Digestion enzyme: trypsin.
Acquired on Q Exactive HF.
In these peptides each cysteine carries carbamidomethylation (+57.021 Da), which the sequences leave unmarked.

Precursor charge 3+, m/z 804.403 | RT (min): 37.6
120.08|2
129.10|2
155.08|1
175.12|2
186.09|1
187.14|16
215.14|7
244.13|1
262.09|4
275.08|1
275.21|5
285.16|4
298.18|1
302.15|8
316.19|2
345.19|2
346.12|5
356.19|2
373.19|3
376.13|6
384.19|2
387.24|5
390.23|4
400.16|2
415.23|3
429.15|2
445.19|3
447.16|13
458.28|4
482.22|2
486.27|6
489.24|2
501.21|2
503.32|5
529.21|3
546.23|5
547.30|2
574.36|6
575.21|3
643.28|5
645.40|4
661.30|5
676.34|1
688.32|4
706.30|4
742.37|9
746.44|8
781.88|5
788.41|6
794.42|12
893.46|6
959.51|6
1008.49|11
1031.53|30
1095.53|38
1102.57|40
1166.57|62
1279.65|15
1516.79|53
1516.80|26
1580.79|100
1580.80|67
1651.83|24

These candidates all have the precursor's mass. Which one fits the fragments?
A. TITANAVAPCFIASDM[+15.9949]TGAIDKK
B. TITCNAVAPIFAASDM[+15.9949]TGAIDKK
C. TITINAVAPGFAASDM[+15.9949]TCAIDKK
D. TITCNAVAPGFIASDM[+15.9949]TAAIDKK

It is D, TITCNAVAPGFIASDM[+15.9949]TAAIDKK.

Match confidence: 0.99
Fragment annotation: 275.21 y2 +KK | 390.23 y3 +D | 503.32 y4 +I | 574.36 y5 +A | 645.40 y6 +A | 746.44 y7 +T | 893.46 y8 +M[+15.9949] | 1008.49 y9 +D | 1095.53 y10 +S | 1166.57 y11 +A | 1279.65 y12 +I | 742.37 y14++ +GF | 1580.80 y15 +P | 1651.83 y16 +A | 215.14 b2 +TI | 316.19 b3 +T | 661.30 b6 +CNA | 129.10 y1-H2O | 1102.57 y11-CH4SO | 1516.80 y15-CH4SO | 781.88 y15-H2O++ | 298.18 b3-H2O | 643.28 b6-H2O | 187.14 a2 | 155.08 PG internal | 186.09 NA internal | 244.13 DK internal | 262.09 TC internal | 275.08 CN internal | 285.16 NAV internal | 302.15 PGF internal | 346.12 CNA internal | 356.19 NAVA internal | 373.19 APGF internal | 376.13 TCN internal | 415.23 PGFI internal | 445.19 CNAV internal | 447.16 TCNA internal | 486.27 PGFIA internal | 120.08 F immonium